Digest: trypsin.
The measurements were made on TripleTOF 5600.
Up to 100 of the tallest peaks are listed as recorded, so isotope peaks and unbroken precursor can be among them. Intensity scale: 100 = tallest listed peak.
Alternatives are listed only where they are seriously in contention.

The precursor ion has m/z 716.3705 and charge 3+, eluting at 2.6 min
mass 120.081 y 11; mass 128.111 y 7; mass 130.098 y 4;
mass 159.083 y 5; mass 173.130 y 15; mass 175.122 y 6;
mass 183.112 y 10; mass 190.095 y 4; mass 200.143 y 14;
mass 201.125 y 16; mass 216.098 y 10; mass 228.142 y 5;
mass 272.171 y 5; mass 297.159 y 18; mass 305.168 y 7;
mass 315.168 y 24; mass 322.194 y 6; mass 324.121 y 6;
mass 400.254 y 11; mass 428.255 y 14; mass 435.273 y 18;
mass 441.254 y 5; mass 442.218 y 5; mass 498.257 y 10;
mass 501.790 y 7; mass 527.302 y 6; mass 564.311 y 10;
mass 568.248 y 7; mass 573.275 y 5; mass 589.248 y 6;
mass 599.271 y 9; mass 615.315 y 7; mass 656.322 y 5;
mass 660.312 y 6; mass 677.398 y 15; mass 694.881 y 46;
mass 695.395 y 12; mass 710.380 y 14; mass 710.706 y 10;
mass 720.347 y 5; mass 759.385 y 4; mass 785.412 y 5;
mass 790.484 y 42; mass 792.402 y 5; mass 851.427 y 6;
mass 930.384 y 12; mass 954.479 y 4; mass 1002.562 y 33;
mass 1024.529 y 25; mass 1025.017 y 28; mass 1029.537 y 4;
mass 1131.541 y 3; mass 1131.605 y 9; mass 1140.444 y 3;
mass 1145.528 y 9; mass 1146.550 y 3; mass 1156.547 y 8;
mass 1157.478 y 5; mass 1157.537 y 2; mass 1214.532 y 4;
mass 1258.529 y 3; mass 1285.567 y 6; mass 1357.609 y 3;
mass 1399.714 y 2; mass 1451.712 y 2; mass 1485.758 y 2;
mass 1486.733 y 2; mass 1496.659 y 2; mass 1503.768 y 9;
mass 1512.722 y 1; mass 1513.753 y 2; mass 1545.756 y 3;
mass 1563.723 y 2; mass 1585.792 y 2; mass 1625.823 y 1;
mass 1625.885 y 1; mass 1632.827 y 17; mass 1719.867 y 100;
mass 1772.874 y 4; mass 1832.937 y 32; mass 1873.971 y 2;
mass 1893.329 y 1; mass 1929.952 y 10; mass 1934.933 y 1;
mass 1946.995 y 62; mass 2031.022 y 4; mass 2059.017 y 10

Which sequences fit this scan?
{"VTNLSEDTREPDLLELFR": "99%"}

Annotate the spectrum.
120.081 imm(F), 173.130 a2, 175.122 y1, 183.112 b2-H2O, 201.125 b2, 216.098 int. TN, 297.159 b3-H2O, 305.168 y2-NH3, 315.168 b3, 322.194 y2, 400.254 a4, 428.255 b4, 435.273 y3, 498.257 b5-NH3, 501.790 y8²⁺, 564.311 y4, 573.275 b10²⁺, 677.398 y5, 694.881 y11²⁺, 710.380 precursor-H2O³⁺, 790.484 y6, 792.402 b14²⁺, 851.427 y14-H2O²⁺, 1002.562 y8, 1024.529 y17²⁺, 1131.605 y9, 1145.528 b10, 1357.609 b12, 1485.758 y12-H2O, 1486.733 y12-NH3, 1503.768 y12, 1632.827 y13, 1719.867 y14, 1832.937 y15, 1929.952 y16-NH3, 1946.995 y16, 2031.022 y17-NH3